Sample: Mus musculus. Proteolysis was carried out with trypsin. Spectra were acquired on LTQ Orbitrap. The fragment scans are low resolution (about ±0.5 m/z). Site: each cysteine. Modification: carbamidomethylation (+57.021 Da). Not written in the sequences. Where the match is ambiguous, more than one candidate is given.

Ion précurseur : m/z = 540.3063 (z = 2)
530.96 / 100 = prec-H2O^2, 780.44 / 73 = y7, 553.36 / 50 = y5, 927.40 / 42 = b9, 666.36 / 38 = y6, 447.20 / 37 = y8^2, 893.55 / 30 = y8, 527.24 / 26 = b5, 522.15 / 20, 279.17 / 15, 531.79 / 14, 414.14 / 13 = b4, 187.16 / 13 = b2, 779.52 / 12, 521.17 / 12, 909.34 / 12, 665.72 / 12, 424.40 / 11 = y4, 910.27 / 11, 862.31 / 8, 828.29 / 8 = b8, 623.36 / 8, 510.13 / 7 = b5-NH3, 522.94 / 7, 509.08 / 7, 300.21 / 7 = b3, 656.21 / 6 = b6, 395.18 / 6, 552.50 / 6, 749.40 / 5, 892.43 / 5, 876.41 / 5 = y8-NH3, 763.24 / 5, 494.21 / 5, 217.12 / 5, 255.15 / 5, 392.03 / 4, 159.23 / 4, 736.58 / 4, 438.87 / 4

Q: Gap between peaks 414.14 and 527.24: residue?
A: It works out to 113.10, which fits leucine or isoleucine (L/I) (residue mass 113.08).

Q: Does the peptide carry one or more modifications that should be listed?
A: Yes, list a heavy SILAC label on K10.

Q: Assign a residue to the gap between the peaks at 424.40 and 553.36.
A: Spacing 128.96 -> glutamate (E), residue mass 129.04.

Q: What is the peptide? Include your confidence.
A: DALNIETAVK(+6)
Probability: 0.99

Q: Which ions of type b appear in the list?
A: b2, b3, b4, b5, b6, b8 and b9.

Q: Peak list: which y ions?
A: y4, y5, y6, y7 and y8.